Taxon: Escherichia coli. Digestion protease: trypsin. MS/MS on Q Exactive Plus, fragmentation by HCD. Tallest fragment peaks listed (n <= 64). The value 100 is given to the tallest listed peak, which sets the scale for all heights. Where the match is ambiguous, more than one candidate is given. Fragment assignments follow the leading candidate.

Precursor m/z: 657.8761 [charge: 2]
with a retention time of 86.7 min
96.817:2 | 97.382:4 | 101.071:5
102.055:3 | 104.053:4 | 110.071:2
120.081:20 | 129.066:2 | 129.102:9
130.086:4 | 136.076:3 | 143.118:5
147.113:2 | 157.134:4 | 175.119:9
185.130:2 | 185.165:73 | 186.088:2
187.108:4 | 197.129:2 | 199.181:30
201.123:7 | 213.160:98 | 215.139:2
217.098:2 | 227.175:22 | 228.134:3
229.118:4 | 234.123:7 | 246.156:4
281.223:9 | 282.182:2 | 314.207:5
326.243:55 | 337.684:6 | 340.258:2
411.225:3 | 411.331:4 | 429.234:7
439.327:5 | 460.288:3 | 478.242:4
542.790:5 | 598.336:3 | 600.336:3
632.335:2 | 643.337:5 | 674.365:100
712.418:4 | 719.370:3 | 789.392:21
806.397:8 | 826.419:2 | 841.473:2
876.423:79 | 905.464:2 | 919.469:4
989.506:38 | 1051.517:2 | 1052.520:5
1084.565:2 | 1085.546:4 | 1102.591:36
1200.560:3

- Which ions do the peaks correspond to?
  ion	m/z
M immonium	104.053
y1	175.119
a2	185.165
PV internal	197.129
LL-CO internal	199.181
LS internal	201.123
b2	213.160
LL internal	227.175
y2	246.156
LLS internal	314.207
b3	326.243
y6²⁺	337.684
a4	411.331
LLSD internal	429.234
b4	439.327
y4	478.242
y10-H2O²⁺	542.790
y6	674.365
y7	789.392
y8	876.423
y9	989.506
y10	1102.591

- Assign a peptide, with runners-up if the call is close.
  LVLLSDPVTMAR (99%)
Another precursor seems to contribute: AIVQLEDGVQISSGDTLAR, 3+, precursor 658.02. Ions: y4 460.288, y6 632.335, y7 719.370, y8 806.397